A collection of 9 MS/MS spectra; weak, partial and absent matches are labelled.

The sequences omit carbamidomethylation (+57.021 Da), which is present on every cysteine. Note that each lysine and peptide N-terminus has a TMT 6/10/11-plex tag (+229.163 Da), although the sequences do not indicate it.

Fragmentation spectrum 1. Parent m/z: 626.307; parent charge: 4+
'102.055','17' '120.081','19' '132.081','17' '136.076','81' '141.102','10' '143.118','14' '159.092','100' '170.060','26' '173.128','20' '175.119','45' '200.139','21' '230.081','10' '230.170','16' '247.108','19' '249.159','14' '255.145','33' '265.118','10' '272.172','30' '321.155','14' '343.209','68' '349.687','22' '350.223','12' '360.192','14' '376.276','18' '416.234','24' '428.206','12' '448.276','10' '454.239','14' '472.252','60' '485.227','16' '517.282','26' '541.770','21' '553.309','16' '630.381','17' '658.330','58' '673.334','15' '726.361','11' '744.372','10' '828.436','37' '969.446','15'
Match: ADTS[Phospho]SAENILYTVGLWEAPR
Confidence: tentative
Alternatives: ADTSS[Phospho]AENILYTVGLWEAPR, doubtful; ADTSSAENILYT[Phospho]VGLWEAPR, doubtful; ADTSSAENILY[Phospho]TVGLWEAPR, doubtful
The peaks do not settle the modification site.
Annotated peaks under the best match:
| m/z | ion |
|---|---|
| 159.092 | imm. W |
| 136.076 | imm. Y |
| 343.209 | y3 |
| 472.252 | y4 |
| 658.330 | y5 |
| 175.119 | y1 |
| 828.436 | y7 |
| 255.145 | y2-NH3 |
| 272.172 | y2 |
| 517.282 | b3 |
| 416.234 | b2 |
| 247.108 | int. YT-H2O |
| 102.055 | imm. E |
| 230.170 | cleaved tag |
| 673.334 | b5-H3PO4 |
| 454.239 | y4-H2O |
| 321.155 | y5-NH3^2+ |
| 265.118 | int. YT |
| 744.372 | b6-H3PO4 |

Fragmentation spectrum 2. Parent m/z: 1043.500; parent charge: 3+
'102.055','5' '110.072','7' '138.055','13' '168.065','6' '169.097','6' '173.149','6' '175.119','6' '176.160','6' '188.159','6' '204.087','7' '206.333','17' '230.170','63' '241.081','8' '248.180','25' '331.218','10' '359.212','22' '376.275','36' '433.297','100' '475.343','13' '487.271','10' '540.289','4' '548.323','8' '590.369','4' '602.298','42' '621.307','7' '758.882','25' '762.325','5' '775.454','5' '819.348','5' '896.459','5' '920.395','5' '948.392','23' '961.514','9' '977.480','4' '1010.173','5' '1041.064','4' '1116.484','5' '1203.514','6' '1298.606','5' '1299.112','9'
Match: EQDCGEPASPAASISRLS[Phospho]GEQVDGK with an M+2 precursor
Confidence: doubtful
Alternatives: EQDCGEPASPAAS[Phospho]ISRLSGEQVDGK with an M+2 precursor, doubtful; EQDCGEPASPAASIS[Phospho]RLSGEQVDGK with an M+2 precursor, doubtful; EQDCGEPAS[Phospho]PAASISRLSGEQVDGK with an M+2 precursor, doubtful
The peaks do not settle the modification site.
Annotated peaks under the best match:
| m/z | ion |
|---|---|
| 433.297 | y2 |
| 230.170 | cleaved tag |
| 602.298 | b3 |
| 376.275 | y1 |
| 948.392 | b6 |
| 359.212 | b1 |
| 331.218 | a1 |
| 487.271 | b2 |
| 1299.112 | b23-H3PO4^2+ isotope |
| 961.514 | y7 |
| 548.323 | y3 |
| 621.307 | y9^2+ |
| 1203.514 | b9 |
| 169.097 | int. PA |
| 1010.173 | prec-H3PO4^3+ |
| 102.055 | imm. E |
| 762.325 | b4 |
| 819.348 | b5 |
| 920.395 | a6 |
| 775.454 | y5 |
| 1298.606 | b23-H3PO4^2+ |
| 1116.484 | b8 |
| 1041.064 | y19-H3PO4^2+ |

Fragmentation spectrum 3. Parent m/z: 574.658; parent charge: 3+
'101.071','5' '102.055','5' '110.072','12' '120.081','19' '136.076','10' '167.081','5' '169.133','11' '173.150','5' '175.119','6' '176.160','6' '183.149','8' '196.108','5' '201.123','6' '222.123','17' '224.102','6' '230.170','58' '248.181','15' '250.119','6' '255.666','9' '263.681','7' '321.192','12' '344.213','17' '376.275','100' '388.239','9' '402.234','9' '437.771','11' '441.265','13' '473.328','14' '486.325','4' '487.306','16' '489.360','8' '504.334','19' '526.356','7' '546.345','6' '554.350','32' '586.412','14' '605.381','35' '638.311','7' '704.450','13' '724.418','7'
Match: NPITS[Phospho]PVVTQK
Confidence: fairly confident
Alternatives: NPIT[Phospho]SPVVTQK, doubtful
The peaks do not settle the modification site.
Annotated peaks under the best match:
| m/z | ion |
|---|---|
| 376.275 | y1 |
| 230.170 | cleaved tag |
| 605.381 | y3 |
| 554.350 | b3 |
| 504.334 | y2 |
| 344.213 | b1 |
| 487.306 | y2-NH3 |
| 704.450 | y4 |
| 441.265 | b2 |
| 724.418 | b5-H3PO4 |
| 526.356 | a3 |
| 201.123 | int. VT |
| 101.071 | imm. Q |
| 486.325 | y2-H2O |

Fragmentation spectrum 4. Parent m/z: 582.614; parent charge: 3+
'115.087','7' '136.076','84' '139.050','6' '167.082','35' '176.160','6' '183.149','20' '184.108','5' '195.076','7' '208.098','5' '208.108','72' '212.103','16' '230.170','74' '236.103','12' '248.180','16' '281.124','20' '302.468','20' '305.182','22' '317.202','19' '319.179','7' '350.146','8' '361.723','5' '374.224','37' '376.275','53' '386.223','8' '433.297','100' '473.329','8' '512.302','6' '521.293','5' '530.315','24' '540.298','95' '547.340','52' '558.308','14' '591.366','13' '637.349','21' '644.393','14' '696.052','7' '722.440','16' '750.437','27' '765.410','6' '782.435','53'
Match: SGPS[Phospho]PLSS[Phospho]PNGK
Confidence: tentative
Alternatives: SGPSPLS[Phospho]S[Phospho]PNGK, doubtful; SGPS[Phospho]PLS[Phospho]SPNGK, doubtful
The peaks do not settle the modification site.
Annotated peaks under the best match:
| m/z | ion |
|---|---|
| 433.297 | y2 |
| 540.298 | b4-H3PO4 |
| 230.170 | cleaved tag |
| 376.275 | y1 |
| 547.340 | y3 |
| 374.224 | b2 |
| 750.437 | b6-H3PO4 |
| 530.315 | y3-NH3 |
| 637.349 | b5-H3PO4 |
| 317.202 | b1 |
| 212.103 | int. PN |
| 644.393 | y4 |
| 184.108 | int. PN-CO |

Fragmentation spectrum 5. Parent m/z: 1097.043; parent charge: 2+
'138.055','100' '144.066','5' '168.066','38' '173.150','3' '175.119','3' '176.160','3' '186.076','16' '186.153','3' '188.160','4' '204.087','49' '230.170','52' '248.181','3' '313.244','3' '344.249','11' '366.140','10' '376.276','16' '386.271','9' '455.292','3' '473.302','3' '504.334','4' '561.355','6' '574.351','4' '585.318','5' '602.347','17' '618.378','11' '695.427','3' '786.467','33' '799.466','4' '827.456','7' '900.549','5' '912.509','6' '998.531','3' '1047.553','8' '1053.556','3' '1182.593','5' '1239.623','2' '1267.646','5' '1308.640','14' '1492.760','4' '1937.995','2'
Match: RSEPQPEEGS[Phospho]PAGGQK with an M+1 precursor
Confidence: confident
Alternatives: -
Annotated peaks:
| m/z | ion |
|---|---|
| 230.170 | cleaved tag |
| 786.467 | y6 |
| 602.347 | b3 |
| 376.276 | y1 |
| 1308.640 | b10-H3PO4 |
| 618.378 | y4 |
| 386.271 | b1 |
| 1047.553 | prec-H3PO4^2+ |
| 827.456 | b5 |
| 561.355 | y3 |
| 912.509 | y8-H3PO4 |
| 1267.646 | y11-H3PO4 |
| 1182.593 | b8 |
| 585.318 | b3-NH3 |
| 1492.760 | y13-H3PO4 |
| 574.351 | a3 |
| 504.334 | y2 |
| 799.466 | a5 |
| 473.302 | b2 |
| 455.292 | b2-H2O |
| 1053.556 | b7 |
| 1239.623 | b9 |

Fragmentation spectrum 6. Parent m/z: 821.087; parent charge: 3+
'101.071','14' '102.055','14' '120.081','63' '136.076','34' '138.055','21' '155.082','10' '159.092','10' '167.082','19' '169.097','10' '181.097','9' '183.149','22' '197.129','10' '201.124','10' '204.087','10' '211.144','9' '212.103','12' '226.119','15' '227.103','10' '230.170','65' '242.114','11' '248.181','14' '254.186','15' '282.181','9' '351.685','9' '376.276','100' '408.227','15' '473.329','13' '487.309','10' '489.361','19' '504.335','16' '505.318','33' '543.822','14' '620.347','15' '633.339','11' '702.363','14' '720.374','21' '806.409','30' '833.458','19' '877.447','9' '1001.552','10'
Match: unassigned

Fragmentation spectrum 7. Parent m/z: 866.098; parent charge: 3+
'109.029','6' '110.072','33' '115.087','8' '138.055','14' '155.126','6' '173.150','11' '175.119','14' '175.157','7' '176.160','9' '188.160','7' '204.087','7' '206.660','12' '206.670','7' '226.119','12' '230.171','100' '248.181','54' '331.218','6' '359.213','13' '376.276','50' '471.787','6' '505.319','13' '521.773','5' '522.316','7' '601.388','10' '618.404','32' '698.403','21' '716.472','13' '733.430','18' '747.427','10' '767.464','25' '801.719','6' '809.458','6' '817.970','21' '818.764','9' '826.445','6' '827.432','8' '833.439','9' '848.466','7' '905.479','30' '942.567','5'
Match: EKPETS[Phospho]TENHGDDLEK
Confidence: tentative
Alternatives: EKPETST[Phospho]ENHGDDLEK, doubtful; EKPET[Phospho]STENHGDDLEK, doubtful
The peaks do not settle the modification site.
Annotated peaks under the best match:
| m/z | ion |
|---|---|
| 230.171 | cleaved tag |
| 376.276 | y1 |
| 110.072 | imm. H |
| 618.404 | y3 |
| 905.479 | y6 |
| 733.430 | y4 |
| 505.319 | y2 |
| 716.472 | b2 |
| 359.213 | b1 |
| 833.439 | prec-H3PO4^3+ |
| 522.316 | b5^2+ |
| 331.218 | a1 |
| 471.787 | b4^2+ |
| 521.773 | y7^2+ |
| 942.567 | b4 |

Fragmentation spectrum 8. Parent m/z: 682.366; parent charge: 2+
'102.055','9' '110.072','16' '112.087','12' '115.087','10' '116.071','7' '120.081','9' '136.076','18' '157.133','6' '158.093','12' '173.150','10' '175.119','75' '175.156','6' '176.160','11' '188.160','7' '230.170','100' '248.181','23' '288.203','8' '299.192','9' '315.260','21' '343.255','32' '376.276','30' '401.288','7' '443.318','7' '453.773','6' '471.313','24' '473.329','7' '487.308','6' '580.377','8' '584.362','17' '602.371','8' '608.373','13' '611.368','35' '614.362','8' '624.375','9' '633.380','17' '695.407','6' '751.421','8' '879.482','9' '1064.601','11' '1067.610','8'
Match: LQHSTS[Phospho]ILR
Confidence: tentative
Alternatives: LQHST[Phospho]SILR, doubtful; LQHS[Phospho]TSILR, doubtful
The peaks do not settle the modification site.
Annotated peaks under the best match:
| m/z | ion |
|---|---|
| 230.170 | cleaved tag |
| 175.119 | y1 |
| 343.255 | b1 |
| 471.313 | b2 |
| 315.260 | a1 |
| 633.380 | prec-H3PO4^2+ |
| 110.072 | imm. H |
| 608.373 | b3 |
| 112.087 | imm. R-NH3 |
| 158.093 | y1-NH3 |
| 580.377 | a3 |
| 288.203 | y2 |
| 401.288 | y3 |
| 443.318 | a2 |
| 695.407 | b4 |

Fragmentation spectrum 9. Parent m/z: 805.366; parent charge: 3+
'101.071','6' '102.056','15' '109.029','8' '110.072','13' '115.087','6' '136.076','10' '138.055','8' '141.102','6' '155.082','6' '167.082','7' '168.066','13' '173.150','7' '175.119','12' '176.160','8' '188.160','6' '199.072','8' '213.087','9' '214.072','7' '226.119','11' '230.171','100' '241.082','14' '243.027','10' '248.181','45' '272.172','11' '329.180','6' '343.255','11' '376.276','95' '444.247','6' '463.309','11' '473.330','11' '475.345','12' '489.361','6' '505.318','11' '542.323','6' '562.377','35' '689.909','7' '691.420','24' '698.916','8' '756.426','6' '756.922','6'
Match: no confident match

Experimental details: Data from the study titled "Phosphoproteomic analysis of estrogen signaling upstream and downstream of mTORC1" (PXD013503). Sample organism: Homo sapiens. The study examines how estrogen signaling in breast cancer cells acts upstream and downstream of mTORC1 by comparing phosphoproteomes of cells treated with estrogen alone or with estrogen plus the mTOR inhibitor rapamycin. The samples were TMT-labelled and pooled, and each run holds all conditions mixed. The instrument in this experiment was Q Exactive.